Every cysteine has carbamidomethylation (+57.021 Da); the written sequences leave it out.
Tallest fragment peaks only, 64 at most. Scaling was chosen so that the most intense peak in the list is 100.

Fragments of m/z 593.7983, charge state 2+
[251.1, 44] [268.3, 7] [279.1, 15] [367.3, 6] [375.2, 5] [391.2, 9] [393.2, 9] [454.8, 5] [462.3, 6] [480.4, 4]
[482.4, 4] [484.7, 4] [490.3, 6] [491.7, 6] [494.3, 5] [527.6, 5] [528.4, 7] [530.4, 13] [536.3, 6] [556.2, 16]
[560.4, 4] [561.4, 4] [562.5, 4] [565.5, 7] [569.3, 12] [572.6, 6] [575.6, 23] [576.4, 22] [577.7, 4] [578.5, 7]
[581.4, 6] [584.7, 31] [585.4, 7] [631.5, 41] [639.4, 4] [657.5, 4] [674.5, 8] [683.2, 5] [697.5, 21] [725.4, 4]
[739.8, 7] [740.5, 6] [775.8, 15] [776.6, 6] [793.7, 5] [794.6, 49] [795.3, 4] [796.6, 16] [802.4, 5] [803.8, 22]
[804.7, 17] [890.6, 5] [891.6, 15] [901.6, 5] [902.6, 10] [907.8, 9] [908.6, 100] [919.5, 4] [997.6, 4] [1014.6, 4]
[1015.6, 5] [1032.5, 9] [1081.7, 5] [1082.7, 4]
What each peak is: 268.3 is y2; 367.3 is y3; 530.4 is y4; 631.5 is y5; 794.6 is y6; 908.6 is y7; 454.8 is y7++; 536.3 is y8++; 279.1 is b2; 393.2 is b3; 556.2 is b4; 919.5 is b7; 1032.5 is b8; 890.6 is y7-H2O; 891.6 is y7-NH3; 375.2 is b3-H2O; 802.4 is b6-H2O; 1014.6 is b8-H2O; 1015.6 is b8-NH3; 251.1 is a2; 584.7 is prec-H2O++
Peptide: DYNYTYVIK[+8.0142]
ID confidence: 99%
Molecular formula: C50[13C]6H79N9[15N]2O17; Calculated monoisotopic mass: 1185.5797 Da; Mass error: +1.9 ppm; Share of listed intensity explained: 53%; Backbone bonds with an ion: 8 of 8; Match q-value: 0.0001; Residues the ladder does not order: none

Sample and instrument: The sample under study is from Staphylococcus aureus subsp. aureus str. Newman. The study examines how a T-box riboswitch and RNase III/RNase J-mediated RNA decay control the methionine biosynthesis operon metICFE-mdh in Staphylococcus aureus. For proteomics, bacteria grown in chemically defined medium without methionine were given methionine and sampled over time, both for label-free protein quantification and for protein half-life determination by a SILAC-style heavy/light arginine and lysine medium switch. The peptides come from proteins digested with trypsin. The experiment used CID for fragmentation. Fragment m/z values are accurate only to about 0.5.